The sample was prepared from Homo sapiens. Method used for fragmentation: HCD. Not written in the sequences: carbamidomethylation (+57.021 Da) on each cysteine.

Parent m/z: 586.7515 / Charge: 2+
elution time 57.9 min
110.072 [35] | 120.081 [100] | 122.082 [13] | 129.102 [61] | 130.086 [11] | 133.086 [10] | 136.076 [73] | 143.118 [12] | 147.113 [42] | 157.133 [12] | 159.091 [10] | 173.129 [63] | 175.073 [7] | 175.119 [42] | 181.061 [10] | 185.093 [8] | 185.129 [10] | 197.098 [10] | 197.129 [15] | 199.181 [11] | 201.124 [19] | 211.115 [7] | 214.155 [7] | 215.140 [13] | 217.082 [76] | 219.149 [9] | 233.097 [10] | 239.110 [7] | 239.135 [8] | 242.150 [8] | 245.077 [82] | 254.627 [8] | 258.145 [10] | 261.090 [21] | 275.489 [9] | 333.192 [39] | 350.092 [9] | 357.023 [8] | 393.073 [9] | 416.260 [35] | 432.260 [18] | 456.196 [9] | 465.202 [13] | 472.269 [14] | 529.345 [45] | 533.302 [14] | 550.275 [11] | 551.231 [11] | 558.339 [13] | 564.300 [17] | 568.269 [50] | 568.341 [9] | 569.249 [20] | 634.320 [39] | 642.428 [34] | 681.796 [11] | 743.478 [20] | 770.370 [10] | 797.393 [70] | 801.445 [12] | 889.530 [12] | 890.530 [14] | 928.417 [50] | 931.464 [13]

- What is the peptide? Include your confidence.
  DEMYSDVWK (0.99)

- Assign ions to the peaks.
  * 129.102 = y1-H2O
* 130.086 = y1-NH3
* 136.076 = imm Y
* 147.113 = y1
* 159.091 = imm W
* 217.082 = a2
* 245.077 = b2
* 333.192 = y2
* 432.260 = y3
* 465.202 = YSDV internal
* 634.320 = y5
* 928.417 = y7

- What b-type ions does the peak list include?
  b2.

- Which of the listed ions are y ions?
  y1, y2, y3, y5 and y7.

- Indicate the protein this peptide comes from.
  RUN and FYVE domain-containing protein 1 (RUFY1, Q96T51), residues 397 to 405.

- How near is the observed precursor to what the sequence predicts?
  The theoretical m/z is 586.7501, which gives an error of +2.4 ppm.